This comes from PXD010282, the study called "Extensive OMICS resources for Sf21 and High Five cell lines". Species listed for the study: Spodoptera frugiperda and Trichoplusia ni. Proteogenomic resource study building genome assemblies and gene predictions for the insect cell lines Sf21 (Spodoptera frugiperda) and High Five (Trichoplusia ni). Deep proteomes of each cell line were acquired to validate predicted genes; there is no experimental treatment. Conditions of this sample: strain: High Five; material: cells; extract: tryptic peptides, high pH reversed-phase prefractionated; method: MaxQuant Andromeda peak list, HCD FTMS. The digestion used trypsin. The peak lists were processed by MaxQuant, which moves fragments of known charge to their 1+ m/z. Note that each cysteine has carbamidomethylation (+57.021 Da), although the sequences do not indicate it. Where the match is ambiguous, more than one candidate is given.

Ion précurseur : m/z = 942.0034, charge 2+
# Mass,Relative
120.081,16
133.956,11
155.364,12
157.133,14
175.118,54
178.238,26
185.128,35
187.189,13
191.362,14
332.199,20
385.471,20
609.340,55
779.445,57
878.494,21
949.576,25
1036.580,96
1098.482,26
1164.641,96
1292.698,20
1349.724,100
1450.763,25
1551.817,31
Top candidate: AIFTTGQGASAVGLTAYVR, probability 0.99
PTMs: none; Formula: C84H135N23O26; Calculated mass: 1881.9949 Da; Neutral mass: 1881.992 Da; Order not fixed by the main ion series: A1-I2, G8-A9, S10-A11, G13-L14, T15-V18
Matched peaks: 120.081 is Imm-F; 157.133 is a2; 175.118 is y1; 185.128 is b2; 332.199 is b3; 609.340 is y5; 779.445 is y7; 878.494 is y8; 1036.580 is y10; 1164.641 is y12; 1292.698 is y13; 1349.724 is y14; 1450.763 is y15; 1551.817 is y16